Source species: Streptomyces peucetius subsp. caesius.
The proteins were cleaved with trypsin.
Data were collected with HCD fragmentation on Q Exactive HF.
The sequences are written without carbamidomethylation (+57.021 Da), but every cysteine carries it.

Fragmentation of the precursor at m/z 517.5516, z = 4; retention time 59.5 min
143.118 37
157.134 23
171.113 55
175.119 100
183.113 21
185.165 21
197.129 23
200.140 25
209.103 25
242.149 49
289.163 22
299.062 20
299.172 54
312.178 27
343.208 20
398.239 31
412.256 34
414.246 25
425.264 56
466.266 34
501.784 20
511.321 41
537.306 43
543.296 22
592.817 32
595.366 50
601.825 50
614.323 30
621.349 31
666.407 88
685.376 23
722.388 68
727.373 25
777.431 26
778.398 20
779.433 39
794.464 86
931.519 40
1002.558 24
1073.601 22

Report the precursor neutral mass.
By the relation M = (m/z − 1.00728) × 4, M is 2066.177 Da.

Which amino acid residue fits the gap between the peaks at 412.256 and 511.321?
The gap comes to 99.065. The residue that fits is valine (V), residue mass 99.068.

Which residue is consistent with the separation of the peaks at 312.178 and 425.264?
The separation is 113.086, consistent with leucine or isoleucine (L/I) at residue mass 113.084.

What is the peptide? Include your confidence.
IGLQVLGALEAAHQAGILHR
Match probability: 99%

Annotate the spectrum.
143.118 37 a2
157.134 23 none
171.113 55 b2
175.119 100 y1
183.113 21 none
185.165 21 none
197.129 23 none
200.140 25 none
209.103 25 internal AH
242.149 49 internal LQ
289.163 22 none
299.062 20 none
299.172 54 internal GLQ
312.178 27 y2
343.208 20 none
398.239 31 internal GLQV
412.256 34 b4
414.246 25 none
425.264 56 y3
466.266 34 y8++
501.784 20 y9++
511.321 41 b5
537.306 43 y10++
543.296 22 none
592.817 32 y11-H2O++
595.366 50 y5
601.825 50 y11++
614.323 30 none
621.349 31 none
666.407 88 y6
685.376 23 y13-NH3++
722.388 68 y14++
727.373 25 none
777.431 26 y7-NH3
778.398 20 none
779.433 39 none
794.464 86 y7
931.519 40 y8
1002.558 24 y9
1073.601 22 y10

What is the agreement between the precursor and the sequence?
That is an error of +1.2 ppm, since the calculated m/z is 517.5510.

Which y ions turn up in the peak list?
y1, y2, y3, y5, y6, y7, y8, y9, y10, y11 and y14.

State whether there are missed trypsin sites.
None were missed.

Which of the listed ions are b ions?
b2, b4 and b5.